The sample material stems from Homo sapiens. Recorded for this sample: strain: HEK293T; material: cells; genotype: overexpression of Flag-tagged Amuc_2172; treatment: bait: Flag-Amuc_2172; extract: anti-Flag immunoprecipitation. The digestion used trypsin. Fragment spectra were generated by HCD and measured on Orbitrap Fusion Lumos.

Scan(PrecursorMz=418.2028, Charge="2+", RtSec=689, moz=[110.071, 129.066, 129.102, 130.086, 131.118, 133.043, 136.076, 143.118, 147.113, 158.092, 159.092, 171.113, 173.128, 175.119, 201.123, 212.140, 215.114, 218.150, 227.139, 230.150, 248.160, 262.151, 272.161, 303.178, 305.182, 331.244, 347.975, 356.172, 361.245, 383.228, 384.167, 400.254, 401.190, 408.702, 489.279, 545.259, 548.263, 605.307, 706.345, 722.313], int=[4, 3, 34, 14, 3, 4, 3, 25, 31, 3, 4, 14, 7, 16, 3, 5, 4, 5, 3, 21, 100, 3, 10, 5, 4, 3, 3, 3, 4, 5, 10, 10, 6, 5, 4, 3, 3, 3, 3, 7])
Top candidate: LC(cam)QESAK (good, 95%)
Modified residues: carbamidomethylation on C2 | Formula: C33H58N10O13S | Monoisotopic mass: 834.3906 Da | Precursor error: +0.6 ppm | Intensity explained: 29% | Backbone bonds with an ion: 4 of 6 | Neutral mass: 834.391 Da | Stretches of unproven order: C2-E4
Assigned peaks: 129.10: y1-H2O, 147.11: y1, 130.09: y1-NH3, 384.17: b3-H2O, 722.31: y6, 218.15: y2, 133.04: imm. C(cam), 305.18: y3, 545.26: y5-NH3, 201.12: y2-NH3